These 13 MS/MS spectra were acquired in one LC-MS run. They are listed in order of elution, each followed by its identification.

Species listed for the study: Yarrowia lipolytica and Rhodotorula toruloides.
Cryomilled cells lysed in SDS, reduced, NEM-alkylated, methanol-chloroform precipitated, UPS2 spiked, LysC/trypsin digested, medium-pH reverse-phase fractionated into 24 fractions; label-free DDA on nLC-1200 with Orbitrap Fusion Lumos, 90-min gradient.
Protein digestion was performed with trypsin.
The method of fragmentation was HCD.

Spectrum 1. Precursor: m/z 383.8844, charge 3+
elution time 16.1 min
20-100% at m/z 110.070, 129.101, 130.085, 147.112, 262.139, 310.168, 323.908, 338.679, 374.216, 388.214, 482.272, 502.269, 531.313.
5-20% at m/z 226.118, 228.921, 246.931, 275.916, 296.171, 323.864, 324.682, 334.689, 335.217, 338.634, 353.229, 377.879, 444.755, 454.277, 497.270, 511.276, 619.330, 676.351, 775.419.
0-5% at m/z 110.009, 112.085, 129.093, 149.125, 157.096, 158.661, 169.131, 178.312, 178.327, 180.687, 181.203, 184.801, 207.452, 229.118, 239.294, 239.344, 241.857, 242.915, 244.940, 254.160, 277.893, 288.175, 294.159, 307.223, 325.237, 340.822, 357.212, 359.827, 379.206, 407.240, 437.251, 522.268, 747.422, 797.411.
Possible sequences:
* RPVEHGVLDK (confidence 99%)
Assignments: {"y1": 147.112, "y2": 262.139, "y5": 531.313, "y6²⁺": 334.689, "y7": 797.411, "y9²⁺": 497.270, "b2": 254.160, "b3": 353.229, "b4": 482.272, "b5": 619.330, "b5²⁺": 310.168, "b6": 676.351, "b6²⁺": 338.679, "b7": 775.419, "b7²⁺": 388.214, "b8²⁺": 444.755, "b9²⁺": 502.269, "y1-H2O": 129.101, "y1-NH3": 130.085, "y3-H2O": 357.212, "b3-H2O": 335.217, "b7-H2O²⁺": 379.206, "a3": 325.237, "a4": 454.277, "a7": 747.422, "prec-H2O³⁺": 377.879, "int. GV": 157.096, "int. VE": 229.118, "int. HGVL": 407.240, "immonium H": 110.070, "immonium R-NH3": 112.085}

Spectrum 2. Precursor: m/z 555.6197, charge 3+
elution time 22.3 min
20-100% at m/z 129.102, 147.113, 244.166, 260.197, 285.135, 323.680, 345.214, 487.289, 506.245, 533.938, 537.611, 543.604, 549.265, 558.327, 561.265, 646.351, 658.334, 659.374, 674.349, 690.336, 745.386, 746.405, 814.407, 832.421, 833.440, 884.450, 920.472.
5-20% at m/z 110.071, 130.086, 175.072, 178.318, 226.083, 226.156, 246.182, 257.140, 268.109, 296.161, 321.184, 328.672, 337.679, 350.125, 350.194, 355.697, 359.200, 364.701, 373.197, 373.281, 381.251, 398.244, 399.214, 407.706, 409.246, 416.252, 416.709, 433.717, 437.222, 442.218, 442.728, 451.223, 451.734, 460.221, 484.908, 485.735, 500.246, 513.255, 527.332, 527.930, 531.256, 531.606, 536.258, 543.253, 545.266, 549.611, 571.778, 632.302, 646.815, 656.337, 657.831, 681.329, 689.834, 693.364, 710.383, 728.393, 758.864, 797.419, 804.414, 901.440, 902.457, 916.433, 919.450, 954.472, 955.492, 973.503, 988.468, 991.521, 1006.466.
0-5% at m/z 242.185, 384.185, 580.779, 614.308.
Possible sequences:
* TRESSIASSSTAAATPK (confidence 99%)
Assignments: {"y1": 147.113, "y2": 244.166, "y3": 345.214, "y4": 416.252, "y5": 487.289, "y6": 558.327, "y7": 659.374, "y8": 746.405, "y9": 833.440, "y10": 920.472, "b5": 561.265, "b6": 674.349, "b6²⁺": 337.679, "b7": 745.386, "b7²⁺": 373.197, "b8": 832.421, "b8²⁺": 416.709, "b9": 919.450, "y1-H2O": 129.102, "y1-NH3": 130.086, "y2-H2O": 226.156, "y4-H2O": 398.244, "y7-H2O²⁺": 321.184, "y8-H2O": 728.393, "y8-H2O²⁺": 364.701, "y10-H2O": 902.457, "y10-H2O²⁺": 451.734, "y11-H2O": 973.503, "b5-H2O": 543.253, "b6-H2O": 656.337, "b6-H2O²⁺": 328.672, "b8-H2O": 814.407, "b8-H2O²⁺": 407.706, "b9-H2O": 901.440, "b9-H2O²⁺": 451.223, "b10-H2O": 988.468, "b11-H2O²⁺": 545.266, "b12-H2O²⁺": 580.779, "a6": 646.351, "prec-H2O³⁺": 549.611, "int. SS": 175.072}

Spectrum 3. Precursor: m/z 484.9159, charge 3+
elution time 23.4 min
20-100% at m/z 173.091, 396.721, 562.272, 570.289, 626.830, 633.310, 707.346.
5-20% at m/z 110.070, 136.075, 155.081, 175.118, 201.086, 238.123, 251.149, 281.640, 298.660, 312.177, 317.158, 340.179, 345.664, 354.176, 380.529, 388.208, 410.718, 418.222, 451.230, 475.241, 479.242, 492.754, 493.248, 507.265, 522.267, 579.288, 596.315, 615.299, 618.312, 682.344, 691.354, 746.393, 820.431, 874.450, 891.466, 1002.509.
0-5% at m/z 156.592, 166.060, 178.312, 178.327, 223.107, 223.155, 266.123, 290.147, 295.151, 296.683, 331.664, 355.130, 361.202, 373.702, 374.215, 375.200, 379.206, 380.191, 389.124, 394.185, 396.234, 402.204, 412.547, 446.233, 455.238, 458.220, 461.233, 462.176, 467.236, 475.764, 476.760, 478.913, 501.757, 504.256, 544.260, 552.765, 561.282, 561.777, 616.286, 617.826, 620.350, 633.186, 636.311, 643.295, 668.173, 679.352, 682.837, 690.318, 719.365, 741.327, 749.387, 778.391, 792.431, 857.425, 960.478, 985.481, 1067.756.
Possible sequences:
* AELHQQLASYHR (confidence 99%)
Assignments: {"y1": 175.118, "y2": 312.177, "y2²⁺": 156.592, "y3": 475.241, "y3²⁺": 238.123, "y4": 562.272, "y4²⁺": 281.640, "y5": 633.310, "y5²⁺": 317.158, "y6": 746.393, "y6²⁺": 373.702, "y7": 874.450, "y8": 1002.509, "y8²⁺": 501.757, "y9²⁺": 570.289, "y9³⁺": 380.529, "y10²⁺": 626.830, "y10³⁺": 418.222, "y11²⁺": 691.354, "y11³⁺": 461.233, "b2": 201.086, "b4": 451.230, "b5": 579.288, "b5²⁺": 290.147, "b6": 707.346, "b6²⁺": 354.176, "b7": 820.431, "b7²⁺": 410.718, "b8": 891.466, "b8²⁺": 446.233, "y2-NH3": 295.151, "y4-H2O": 544.260, "y5-H2O": 615.299, "y5-NH3": 616.286, "y7-NH3": 857.425, "y8-NH3": 985.481, "y8-H2O²⁺": 492.754, "y8-NH3²⁺": 493.248, "y9-NH3²⁺": 561.777, "y10-H2O²⁺": 617.826, "y10-NH3²⁺": 618.312, "y11-H2O²⁺": 682.344, "y11-NH3²⁺": 682.837, "b5-H2O": 561.282, "b6-NH3": 690.318, "b6-NH3²⁺": 345.664, "b7-NH3²⁺": 402.204, "a2": 173.091, "a6": 679.352, "a7": 792.431, "prec-H2O³⁺": 478.913, "prec-NH3³⁺": 479.242, "int. LH-CO": 223.155, "int. LH": 251.149, "int. HQ": 266.123, "int. LHQ": 379.206, "int. ELH": 380.191, "int. HQQ": 394.185, "int. LHQQ": 507.265, "immonium H": 110.070, "immonium Y": 136.075}

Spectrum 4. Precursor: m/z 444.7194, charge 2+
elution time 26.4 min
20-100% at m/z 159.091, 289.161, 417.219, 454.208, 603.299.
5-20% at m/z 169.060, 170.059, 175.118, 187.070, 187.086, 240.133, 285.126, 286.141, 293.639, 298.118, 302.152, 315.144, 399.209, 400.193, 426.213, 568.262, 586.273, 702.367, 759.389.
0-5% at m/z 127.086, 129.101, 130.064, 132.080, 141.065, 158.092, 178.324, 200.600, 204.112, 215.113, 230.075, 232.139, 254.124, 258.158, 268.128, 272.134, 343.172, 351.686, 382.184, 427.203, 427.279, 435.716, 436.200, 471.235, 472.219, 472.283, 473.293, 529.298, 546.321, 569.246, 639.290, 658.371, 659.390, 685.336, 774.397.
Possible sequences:
* EGVWQGGR (confidence 99%)
Assignments: {"y1": 175.118, "y2": 232.139, "y3": 289.161, "y4": 417.219, "y5": 603.299, "y5²⁺": 302.152, "y6": 702.367, "y6²⁺": 351.686, "y7": 759.389, "b2": 187.070, "b3": 286.141, "b4": 472.219, "y1-NH3": 158.092, "y2-NH3": 215.113, "y3-NH3": 272.134, "y4-H2O": 399.209, "y4-NH3": 400.193, "y4-NH3²⁺": 200.600, "y5-NH3": 586.273, "y5-NH3²⁺": 293.639, "y6-NH3": 685.336, "y6-NH3²⁺": 343.172, "b2-H2O": 169.060, "b3-H2O": 268.128, "b4-H2O": 454.208, "b6-H2O": 639.290, "prec-H2O²⁺": 435.716, "int. WQ": 315.144, "int. GVWQ": 471.235, "immonium W": 159.091}

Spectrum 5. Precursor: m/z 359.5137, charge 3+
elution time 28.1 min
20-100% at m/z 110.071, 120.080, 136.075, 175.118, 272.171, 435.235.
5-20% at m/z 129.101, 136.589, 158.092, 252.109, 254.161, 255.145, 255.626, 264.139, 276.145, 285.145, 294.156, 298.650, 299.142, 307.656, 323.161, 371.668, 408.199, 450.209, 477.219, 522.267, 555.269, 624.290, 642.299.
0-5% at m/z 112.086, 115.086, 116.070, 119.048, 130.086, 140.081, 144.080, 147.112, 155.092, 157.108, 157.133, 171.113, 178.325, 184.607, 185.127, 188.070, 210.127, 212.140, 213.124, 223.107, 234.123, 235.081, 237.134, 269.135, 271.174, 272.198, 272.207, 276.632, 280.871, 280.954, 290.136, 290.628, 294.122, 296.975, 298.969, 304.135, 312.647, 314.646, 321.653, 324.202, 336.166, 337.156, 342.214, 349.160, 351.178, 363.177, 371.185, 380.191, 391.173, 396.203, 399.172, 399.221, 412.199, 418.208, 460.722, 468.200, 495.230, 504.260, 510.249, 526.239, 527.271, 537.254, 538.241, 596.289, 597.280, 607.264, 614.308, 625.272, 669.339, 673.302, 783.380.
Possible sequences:
* GVHNFSYPR (confidence 99%)
Assignments: {"y1": 175.118, "y2": 272.171, "y2²⁺": 136.589, "y3": 435.235, "y4": 522.267, "y5": 669.339, "y6": 783.380, "y7²⁺": 460.722, "b3": 294.156, "b4": 408.199, "b5": 555.269, "b6": 642.299, "b6²⁺": 321.653, "y1-H2O": 157.108, "y1-NH3": 158.092, "y2-H2O": 254.161, "y2-NH3": 255.145, "y3-NH3": 418.208, "y4-H2O": 504.260, "b3-H2O": 276.145, "b4-NH3": 391.173, "b5-H2O": 537.254, "b5-NH3": 538.241, "b5-H2O²⁺": 269.135, "b6-H2O": 624.290, "b6-NH3": 625.272, "b6-H2O²⁺": 312.647, "a2": 129.101, "a5": 527.271, "a6": 614.308, "int. VH": 237.134, "int. HN": 252.109, "int. VHN": 351.178, "immonium H": 110.071, "immonium R-NH3": 112.086, "immonium F": 120.080, "immonium Y": 136.075}

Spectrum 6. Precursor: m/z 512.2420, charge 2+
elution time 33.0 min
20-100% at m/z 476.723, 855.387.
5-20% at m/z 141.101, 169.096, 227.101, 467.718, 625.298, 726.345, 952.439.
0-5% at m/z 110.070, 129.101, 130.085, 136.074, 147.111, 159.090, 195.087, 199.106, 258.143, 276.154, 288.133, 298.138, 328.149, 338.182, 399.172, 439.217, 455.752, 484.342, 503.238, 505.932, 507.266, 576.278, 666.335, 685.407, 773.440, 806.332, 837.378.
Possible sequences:
* APETWYEK (confidence 99%)
Assignments: {"y1": 147.111, "y2": 276.154, "y3": 439.217, "y4": 625.298, "y5": 726.345, "y6": 855.387, "y7": 952.439, "y7²⁺": 476.723, "b2": 169.096, "b3": 298.138, "y1-H2O": 129.101, "y1-NH3": 130.085, "y2-H2O": 258.143, "y6-H2O": 837.378, "y7-H2O²⁺": 467.718, "a2": 141.101, "prec-H2O²⁺": 503.238, "int. PE-CO": 199.106, "int. PE": 227.101, "int. TW": 288.133, "int. PET": 328.149, "int. PETWYE": 806.332, "immonium Y": 136.074, "immonium W": 159.090}

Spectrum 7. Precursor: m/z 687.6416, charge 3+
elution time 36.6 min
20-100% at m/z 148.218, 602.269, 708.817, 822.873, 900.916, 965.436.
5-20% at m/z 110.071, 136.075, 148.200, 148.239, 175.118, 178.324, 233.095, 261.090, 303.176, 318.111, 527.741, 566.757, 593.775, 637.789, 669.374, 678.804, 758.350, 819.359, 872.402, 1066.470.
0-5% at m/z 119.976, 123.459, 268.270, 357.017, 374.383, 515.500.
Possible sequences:
* MEGVEVTEGQQQEC[Nethylmaleimide]GRR (confidence 99%)
Assignments: {"y1": 175.118, "y9²⁺": 593.775, "y11²⁺": 708.817, "y12²⁺": 758.350, "y13²⁺": 822.873, "y14²⁺": 872.402, "y15²⁺": 900.916, "y16²⁺": 965.436, "b2": 261.090, "b3": 318.111, "a2": 233.095}

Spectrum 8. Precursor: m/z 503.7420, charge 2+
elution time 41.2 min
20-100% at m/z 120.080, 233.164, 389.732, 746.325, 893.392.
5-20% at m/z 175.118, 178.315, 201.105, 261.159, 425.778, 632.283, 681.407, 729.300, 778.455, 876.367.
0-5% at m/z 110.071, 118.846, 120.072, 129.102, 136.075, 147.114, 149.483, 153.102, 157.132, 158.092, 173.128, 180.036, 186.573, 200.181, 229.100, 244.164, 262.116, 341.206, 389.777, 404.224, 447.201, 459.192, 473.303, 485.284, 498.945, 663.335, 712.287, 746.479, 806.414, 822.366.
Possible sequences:
* IFNC[Nethylmaleimide]TQR (confidence 99%)
Assignments: {"y1": 175.118, "y3": 404.224, "y4": 632.283, "y5": 746.325, "y6": 893.392, "y6²⁺": 447.201, "b2": 261.159, "y1-NH3": 158.092, "y5-NH3": 729.300, "y6-NH3": 876.367, "a2": 233.164, "int. FN": 262.116, "immonium F": 120.080}

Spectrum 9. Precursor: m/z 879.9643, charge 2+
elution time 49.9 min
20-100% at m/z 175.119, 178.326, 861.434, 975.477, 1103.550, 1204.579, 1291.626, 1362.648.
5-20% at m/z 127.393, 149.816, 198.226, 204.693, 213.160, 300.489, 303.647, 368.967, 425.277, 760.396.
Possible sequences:
* VLLAASTQPTGDTIESR (confidence 90%)
Assignments: {"y1": 175.119, "y9": 975.477, "y10": 1103.550, "y11": 1204.579, "y12": 1291.626, "y13": 1362.648, "b2": 213.160}

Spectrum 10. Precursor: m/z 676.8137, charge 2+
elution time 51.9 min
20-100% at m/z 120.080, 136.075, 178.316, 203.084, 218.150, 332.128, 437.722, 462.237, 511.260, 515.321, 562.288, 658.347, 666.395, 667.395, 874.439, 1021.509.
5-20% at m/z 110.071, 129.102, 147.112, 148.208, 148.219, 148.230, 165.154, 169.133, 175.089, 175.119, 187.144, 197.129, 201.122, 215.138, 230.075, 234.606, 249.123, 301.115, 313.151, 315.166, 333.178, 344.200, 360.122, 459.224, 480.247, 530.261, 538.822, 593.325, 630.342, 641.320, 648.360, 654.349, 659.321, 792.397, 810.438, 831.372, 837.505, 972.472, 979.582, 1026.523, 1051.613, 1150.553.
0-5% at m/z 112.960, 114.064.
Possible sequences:
* MAEFPM[Oxidation]DPALSK (confidence 98%)
Assignments: {"y1": 147.112, "y5": 515.321, "y6": 630.342, "y8": 874.439, "y8²⁺": 437.722, "y9": 1021.509, "y9²⁺": 511.260, "y10": 1150.553, "b2": 203.084, "b3": 332.128, "y1-H2O": 129.102, "y8-CH4SO": 810.438, "a2": 175.089, "int. PM[Oxidation]D": 360.122, "immonium F": 120.080}

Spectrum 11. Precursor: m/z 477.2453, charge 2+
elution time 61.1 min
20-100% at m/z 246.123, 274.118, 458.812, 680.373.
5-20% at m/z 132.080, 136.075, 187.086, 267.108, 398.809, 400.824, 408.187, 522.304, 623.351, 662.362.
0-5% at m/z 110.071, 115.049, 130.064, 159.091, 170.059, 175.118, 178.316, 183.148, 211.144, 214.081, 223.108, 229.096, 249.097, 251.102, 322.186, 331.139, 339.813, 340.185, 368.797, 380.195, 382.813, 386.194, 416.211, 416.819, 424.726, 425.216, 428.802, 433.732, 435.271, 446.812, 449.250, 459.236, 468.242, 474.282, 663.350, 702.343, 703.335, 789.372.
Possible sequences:
* SWGTSLFR (confidence 99%)
Assignments: {"y1": 175.118, "y2": 322.186, "y3": 435.271, "y4": 522.304, "y5": 623.351, "y6": 680.373, "y7²⁺": 433.732, "b2": 274.118, "b3": 331.139, "y6-H2O": 662.362, "y6-NH3": 663.350, "y7-H2O²⁺": 424.726, "y7-NH3²⁺": 425.216, "a2": 246.123, "prec-H2O²⁺": 468.242, "immonium W": 159.091}

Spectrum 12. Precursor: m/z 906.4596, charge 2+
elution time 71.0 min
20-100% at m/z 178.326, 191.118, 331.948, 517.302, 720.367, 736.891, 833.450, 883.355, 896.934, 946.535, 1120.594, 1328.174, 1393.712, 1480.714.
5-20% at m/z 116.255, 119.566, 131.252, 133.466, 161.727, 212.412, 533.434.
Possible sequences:
* AFLSSDASSLLSGSGAVSR (confidence 90%)
Assignments: {"y8": 720.367, "y9": 833.450, "y10": 946.535, "y12": 1120.594, "y15": 1393.712, "y16": 1480.714, "a2": 191.118}

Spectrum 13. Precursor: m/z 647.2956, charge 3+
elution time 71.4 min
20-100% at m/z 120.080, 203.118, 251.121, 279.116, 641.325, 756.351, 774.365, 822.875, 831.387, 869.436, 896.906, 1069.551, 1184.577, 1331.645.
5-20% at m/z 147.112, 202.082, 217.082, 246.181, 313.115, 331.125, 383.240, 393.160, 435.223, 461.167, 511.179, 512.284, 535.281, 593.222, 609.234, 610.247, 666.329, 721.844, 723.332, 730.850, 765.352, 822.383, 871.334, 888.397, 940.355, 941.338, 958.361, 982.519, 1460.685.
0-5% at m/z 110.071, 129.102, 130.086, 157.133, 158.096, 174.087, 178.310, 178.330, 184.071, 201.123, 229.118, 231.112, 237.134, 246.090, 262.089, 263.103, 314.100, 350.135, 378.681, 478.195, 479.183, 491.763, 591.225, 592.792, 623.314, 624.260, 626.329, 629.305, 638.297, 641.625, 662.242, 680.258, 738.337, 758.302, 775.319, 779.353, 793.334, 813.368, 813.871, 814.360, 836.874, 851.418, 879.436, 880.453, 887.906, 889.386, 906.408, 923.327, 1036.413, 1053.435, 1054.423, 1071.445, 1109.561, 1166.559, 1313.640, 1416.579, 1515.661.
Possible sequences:
* FMNSEFDSLLDEEHVK (confidence 99%)
Assignments: {"y1": 147.112, "y2": 246.181, "y3": 383.240, "y4": 512.284, "y5": 641.325, "y6": 756.351, "y6²⁺": 378.681, "y7": 869.436, "y7²⁺": 435.223, "y8": 982.519, "y8²⁺": 491.763, "y9": 1069.551, "y9²⁺": 535.281, "y10": 1184.577, "y10²⁺": 592.792, "y11": 1331.645, "y11²⁺": 666.329, "y12": 1460.685, "y12²⁺": 730.850, "y13²⁺": 774.365, "y14²⁺": 831.387, "y15²⁺": 896.906, "b2": 279.116, "b3": 393.160, "b5": 609.234, "b7": 871.334, "b8": 958.361, "b9": 1071.445, "y1-H2O": 129.102, "y1-NH3": 130.086, "y5-H2O": 623.314, "y6-H2O": 738.337, "y7-H2O": 851.418, "y10-H2O": 1166.559, "y11-H2O": 1313.640, "y12-H2O²⁺": 721.844, "y13-H2O²⁺": 765.352, "y14-H2O²⁺": 822.383, "y14-NH3²⁺": 822.875, "y15-H2O²⁺": 887.906, "b5-H2O": 591.225, "b8-H2O": 940.355, "b8-NH3": 941.338, "b9-H2O": 1053.435, "b9-NH3": 1054.423, "a2": 251.121, "prec-NH3³⁺": 641.625, "int. NS-CO": 174.087, "int. NS-H2O": 184.071, "int. SL": 201.123, "int. NS": 202.082, "int. SE": 217.082, "int. LD": 229.118, "int. HV": 237.134, "int. MN": 246.090, "int. FD": 263.103, "int. NSE-H2O": 313.115, "int. NSE": 331.125, "int. FDS": 350.135, "int. NSEF": 478.195, "int. DEEH": 511.179, "immonium H": 110.071, "immonium F": 120.080}